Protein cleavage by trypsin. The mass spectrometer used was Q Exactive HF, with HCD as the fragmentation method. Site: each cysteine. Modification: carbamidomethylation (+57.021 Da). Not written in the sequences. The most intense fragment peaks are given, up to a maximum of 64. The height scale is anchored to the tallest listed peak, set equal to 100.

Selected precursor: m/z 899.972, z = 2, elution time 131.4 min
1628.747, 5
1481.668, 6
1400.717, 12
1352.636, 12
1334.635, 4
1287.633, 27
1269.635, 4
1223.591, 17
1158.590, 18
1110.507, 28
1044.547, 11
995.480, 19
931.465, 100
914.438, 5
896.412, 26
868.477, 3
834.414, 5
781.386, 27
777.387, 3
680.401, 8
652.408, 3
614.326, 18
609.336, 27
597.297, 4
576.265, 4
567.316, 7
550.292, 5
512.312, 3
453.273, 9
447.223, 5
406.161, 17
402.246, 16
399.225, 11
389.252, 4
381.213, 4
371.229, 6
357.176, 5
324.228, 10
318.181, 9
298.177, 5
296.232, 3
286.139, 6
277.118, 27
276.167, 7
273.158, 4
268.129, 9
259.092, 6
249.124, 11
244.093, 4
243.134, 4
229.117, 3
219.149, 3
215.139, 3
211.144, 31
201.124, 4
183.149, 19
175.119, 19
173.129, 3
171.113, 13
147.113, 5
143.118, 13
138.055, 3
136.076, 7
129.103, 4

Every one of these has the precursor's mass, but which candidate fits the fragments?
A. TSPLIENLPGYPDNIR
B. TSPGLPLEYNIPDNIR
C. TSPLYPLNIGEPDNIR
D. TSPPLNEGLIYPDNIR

Option A, TSPLIENLPGYPDNIR. Matched b and y ion counts: 14 for A, 4 for B, 6 for C and 5 for D.

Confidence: confident
Peak labels:
imm Y	136.076
y1+	175.119
b3-H2O+	268.129
b3+	286.139
internal SPL	298.177
internal PLI	324.228
internal IEN	357.176
a4+	371.229
b4-H2O+	381.213
b4+	399.225
y3+	402.246
internal PLIE	453.273
b5+	512.312
internal PLIEN	567.316
y5-NH3+	597.297
y5+	614.326
internal PLIENL	680.401
y6+	777.387
y7+	834.414
b8+	868.477
y8-NH3+	914.438
y8+	931.465
y9+	1044.547
y10+	1158.590
y11+	1287.633
y12+	1400.717
Probable second peptide in the scan: AVFEELDVDGDGYITR, charge 2, m/z 899.93; its peaks: b2+ 171.113, y2+ 276.167, b3+ 318.181, y3+ 389.252, b4+ 447.223, b5+ 576.265, y5+ 609.336, y7+ 781.386, y8+ 896.412, y9+ 995.480, y10+ 1110.507, y11+ 1223.591, y12+ 1352.636, y13+ 1481.668, y14+ 1628.747